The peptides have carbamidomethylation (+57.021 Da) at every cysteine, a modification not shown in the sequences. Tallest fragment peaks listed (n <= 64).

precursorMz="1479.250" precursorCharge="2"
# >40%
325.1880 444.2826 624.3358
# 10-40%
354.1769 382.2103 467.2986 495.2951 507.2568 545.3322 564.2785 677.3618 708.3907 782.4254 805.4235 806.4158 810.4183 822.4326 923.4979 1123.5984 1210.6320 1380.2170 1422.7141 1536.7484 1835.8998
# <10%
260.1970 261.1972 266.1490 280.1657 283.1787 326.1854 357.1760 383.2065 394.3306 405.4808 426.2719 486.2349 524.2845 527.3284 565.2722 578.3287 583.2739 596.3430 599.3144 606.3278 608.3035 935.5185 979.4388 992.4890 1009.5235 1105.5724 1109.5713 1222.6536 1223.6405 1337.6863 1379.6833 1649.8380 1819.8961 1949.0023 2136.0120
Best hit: QAPGK[Carbamyl]GLEWIGEINPNSSTINYTPSLK [doubtful]; [Carbamyl]-QAPGKGLEWIGEINPNSSTINYTPSLK [doubtful]
The site of the modification is ambiguous.
Annotated peaks, assuming the first:
* 260.1970 = y2
* 325.1880 = INP internal
* 354.1769 = b4
* 357.1760 = EIN internal
* 383.2065 = PGK[Carbamyl]G internal
* 426.2719 = y4-H2O
* 444.2826 = y4
* 486.2349 = GLEW internal
* 527.3284 = y5-H2O
* 545.3322 = y5
* 564.2785 = b6-H2O
* 565.2722 = b6-NH3
* 677.3618 = b7-H2O
* 708.3907 = y6
* 805.4235 = y7-NH3
* 806.4158 = b8-H2O
* 822.4326 = y7
* 935.5185 = y8
* 992.4890 = b9-H2O
* 1105.5724 = b10-H2O
* 1123.5984 = b10
* 1210.6320 = y11
* 1379.6833 = y25++
* 1422.7141 = b13

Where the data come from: Enzymatic digestion was performed using trypsin. Recorded with HCD fragmentation (instrument: Q Exactive HF).